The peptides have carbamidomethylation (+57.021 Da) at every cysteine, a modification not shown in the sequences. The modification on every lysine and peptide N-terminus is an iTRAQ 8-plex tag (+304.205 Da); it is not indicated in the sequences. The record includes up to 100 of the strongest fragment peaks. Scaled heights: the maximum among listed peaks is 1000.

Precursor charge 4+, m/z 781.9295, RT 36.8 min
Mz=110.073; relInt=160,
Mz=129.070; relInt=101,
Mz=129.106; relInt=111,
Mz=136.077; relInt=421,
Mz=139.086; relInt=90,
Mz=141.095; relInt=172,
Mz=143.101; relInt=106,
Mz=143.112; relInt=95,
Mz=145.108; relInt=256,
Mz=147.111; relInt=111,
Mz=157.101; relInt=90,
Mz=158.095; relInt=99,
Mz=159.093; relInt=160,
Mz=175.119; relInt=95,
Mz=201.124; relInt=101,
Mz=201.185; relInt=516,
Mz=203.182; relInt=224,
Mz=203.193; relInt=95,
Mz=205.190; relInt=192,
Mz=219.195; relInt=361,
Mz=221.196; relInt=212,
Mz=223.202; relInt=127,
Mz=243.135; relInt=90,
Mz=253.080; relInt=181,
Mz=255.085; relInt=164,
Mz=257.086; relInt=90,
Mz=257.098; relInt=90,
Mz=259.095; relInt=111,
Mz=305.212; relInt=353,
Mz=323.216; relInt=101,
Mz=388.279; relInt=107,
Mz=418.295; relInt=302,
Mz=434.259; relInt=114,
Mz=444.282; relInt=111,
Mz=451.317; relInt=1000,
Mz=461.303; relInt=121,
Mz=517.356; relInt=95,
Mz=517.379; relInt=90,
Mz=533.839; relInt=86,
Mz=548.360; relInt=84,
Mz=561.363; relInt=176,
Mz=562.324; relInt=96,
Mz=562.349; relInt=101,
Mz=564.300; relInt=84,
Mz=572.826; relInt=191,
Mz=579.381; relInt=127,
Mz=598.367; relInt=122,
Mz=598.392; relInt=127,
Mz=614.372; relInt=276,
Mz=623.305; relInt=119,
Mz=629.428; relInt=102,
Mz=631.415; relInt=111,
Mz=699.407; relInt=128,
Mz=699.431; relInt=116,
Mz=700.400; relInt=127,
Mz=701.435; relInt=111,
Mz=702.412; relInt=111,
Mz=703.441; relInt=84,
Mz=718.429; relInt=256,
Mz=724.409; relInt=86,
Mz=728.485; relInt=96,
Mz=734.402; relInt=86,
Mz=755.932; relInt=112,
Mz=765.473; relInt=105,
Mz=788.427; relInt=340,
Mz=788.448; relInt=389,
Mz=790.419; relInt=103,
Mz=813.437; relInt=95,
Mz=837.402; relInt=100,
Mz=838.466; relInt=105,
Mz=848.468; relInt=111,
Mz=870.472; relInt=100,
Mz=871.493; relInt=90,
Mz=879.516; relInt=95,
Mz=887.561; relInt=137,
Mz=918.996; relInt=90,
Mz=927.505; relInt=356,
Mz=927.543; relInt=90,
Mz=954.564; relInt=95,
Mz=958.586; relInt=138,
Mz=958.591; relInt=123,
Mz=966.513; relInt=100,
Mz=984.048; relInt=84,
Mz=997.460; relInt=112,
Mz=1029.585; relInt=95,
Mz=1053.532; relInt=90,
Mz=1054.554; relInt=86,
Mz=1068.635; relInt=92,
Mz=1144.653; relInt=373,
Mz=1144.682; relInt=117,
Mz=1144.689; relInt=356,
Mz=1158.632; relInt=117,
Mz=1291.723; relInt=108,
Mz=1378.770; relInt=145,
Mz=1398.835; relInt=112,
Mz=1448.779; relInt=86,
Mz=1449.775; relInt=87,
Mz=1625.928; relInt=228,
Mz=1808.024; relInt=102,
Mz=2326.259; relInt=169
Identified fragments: imm. Y (136.077); whole tag (305.212); y1 (451.317); b4++ (533.839); b7++ (699.407); y4 (788.448); b11-NH3++ (918.996); b11++ (927.505); b12++ (984.048); y6 (1029.585); y7 (1158.632); b9 (1625.928)
ID: SKELTTEIDNNIEQISSYK (confidence 0.99)
PTMs: only the fixed ones
Precursor mass error: -5.7 ppm
Intensity explained: 22%
Bond coverage: 8 of 18
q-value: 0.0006
Protein match: Keratin, type I cytoskeletal 10 (KRT10, P13645)
Taxon: Homo sapiens
Another precursor seems to contribute: RLEALAADFSSNWQK (3+, m/z 782.10): b3 (703.441); b5 (887.561); b6 (958.591); b9 (1291.723); b10 (1378.770)

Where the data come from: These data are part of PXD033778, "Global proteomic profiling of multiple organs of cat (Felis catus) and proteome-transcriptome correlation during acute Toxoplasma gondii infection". Sample origin: Felis catus. Sample conditions: time: 7 days post-infection. Digestion enzyme: trypsin. Note that the instrument was TripleTOF 5600.